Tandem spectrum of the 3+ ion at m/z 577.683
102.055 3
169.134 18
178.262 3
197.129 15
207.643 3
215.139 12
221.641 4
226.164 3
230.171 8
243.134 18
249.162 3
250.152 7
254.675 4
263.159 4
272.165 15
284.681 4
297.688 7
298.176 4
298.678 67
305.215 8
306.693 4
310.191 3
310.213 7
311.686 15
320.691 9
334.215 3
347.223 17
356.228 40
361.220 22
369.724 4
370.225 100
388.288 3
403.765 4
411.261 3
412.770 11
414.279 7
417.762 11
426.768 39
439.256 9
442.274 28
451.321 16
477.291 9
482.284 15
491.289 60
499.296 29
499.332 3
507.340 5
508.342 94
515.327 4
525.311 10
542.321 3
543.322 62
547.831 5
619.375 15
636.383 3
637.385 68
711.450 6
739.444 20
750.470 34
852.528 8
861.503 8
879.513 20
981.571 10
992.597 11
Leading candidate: [TMTpro]-HTPVLELEGK[TMTpro]
Certainty: 99%
Formula: C66[13C]14H133N15[15N]4O22
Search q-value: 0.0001
Protein's organism: Mus musculus
Observed mass: 1730.027 Da
Order taken from the database: none
Fragment assignments: 102.06 imm E, 169.13 int. PV-CO, 197.13 int. PV, 215.14 int. LE-CO, 221.64 b1++, 226.16 y1++, 243.13 int. LE, 254.68 y2++, 263.16 b2-H2O++, 272.17 b2++, 298.18 int. TPV, 305.22 whole tag, 310.19 y3-H2O++, 310.21 int. PVL, 311.69 b3-H2O++, 320.69 b3++, 361.22 b4-H2O++, 370.23 b4++, 411.26 int. TPVL, 414.28 a1, 417.76 b5-H2O++, 426.77 b5++, 439.26 int. PVLE, 442.27 b1, 451.32 y1, 482.28 b6-H2O++, 491.29 b6++, 508.34 y2, 515.33 a2, 525.31 b2-H2O, 543.32 b2, 547.83 b7++, 619.38 y3-H2O, 636.38 y9-H2O++, 637.39 y3, 711.45 a4, 739.44 b4, 750.47 y4, 852.53 b5, 861.50 y5-H2O, 879.51 y5, 981.57 b6, 992.60 y6

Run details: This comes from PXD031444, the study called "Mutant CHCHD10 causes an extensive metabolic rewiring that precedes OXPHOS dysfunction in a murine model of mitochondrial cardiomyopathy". The specimen is from Mus musculus. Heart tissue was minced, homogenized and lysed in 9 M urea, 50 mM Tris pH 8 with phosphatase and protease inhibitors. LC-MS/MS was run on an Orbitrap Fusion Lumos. Recorded for this sample: material: heart. For digestion, trypsin was used. The instrument was Orbitrap Fusion Lumos, and the fragmentation method was HCD.